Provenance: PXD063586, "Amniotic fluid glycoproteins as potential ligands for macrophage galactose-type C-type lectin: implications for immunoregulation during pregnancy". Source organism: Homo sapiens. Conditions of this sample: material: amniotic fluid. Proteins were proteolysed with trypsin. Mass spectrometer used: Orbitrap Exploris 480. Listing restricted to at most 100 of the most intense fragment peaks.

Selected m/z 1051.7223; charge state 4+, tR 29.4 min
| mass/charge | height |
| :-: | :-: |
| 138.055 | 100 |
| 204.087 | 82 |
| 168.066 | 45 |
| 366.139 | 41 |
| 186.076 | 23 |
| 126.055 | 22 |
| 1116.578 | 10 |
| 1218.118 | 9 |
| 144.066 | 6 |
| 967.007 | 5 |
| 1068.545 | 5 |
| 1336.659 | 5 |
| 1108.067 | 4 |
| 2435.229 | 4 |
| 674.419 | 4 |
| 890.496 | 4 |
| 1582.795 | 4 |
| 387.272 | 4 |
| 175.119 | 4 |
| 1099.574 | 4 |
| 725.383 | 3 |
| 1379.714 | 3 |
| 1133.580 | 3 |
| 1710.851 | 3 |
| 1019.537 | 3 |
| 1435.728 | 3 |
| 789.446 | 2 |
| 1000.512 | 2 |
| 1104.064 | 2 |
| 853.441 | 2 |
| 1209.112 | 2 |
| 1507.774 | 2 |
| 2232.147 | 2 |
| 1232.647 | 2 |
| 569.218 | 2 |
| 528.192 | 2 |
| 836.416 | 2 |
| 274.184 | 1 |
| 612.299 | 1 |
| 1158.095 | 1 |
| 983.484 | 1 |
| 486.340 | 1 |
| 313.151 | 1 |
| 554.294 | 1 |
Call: LDAPTNLQFVNETDSTVLVR plus an N-glycan near 1972 Da; its composition is open (prob. 0.90)
Ion assignments:
m/z 175.119: y1
m/z 274.184: y2
m/z 387.272: y3
m/z 486.340: y4
m/z 674.419: y6
m/z 789.446: y7
m/z 890.496: y8
m/z 1019.537: y9
m/z 1133.580: y10
m/z 1232.647: y11
m/z 1379.714: y12
m/z 1507.774: y13
m/z 967.007: y17(2+)
m/z 612.299: b6
m/z 725.383: b7
m/z 853.441: b8
m/z 1000.512: b9
m/z 1099.574: b10
m/z 836.416: b8-NH3
m/z 983.484: b9-NH3
m/z 138.055: HexNAc fragment
m/z 144.066: HexNAc fragment
m/z 168.066: HexNAc-2H2O
m/z 186.076: HexNAc-H2O
m/z 204.087: HexNAc
m/z 366.139: HexHexNAc
m/z 528.192: Hex2HexNAc
m/z 1116.578: Y0(2+)
m/z 1218.118: Y1(2+)
m/z 2232.147: Y0
m/z 2435.229: Y1
m/z 313.151: internal-PTN
m/z 554.294: internal-PTNLQ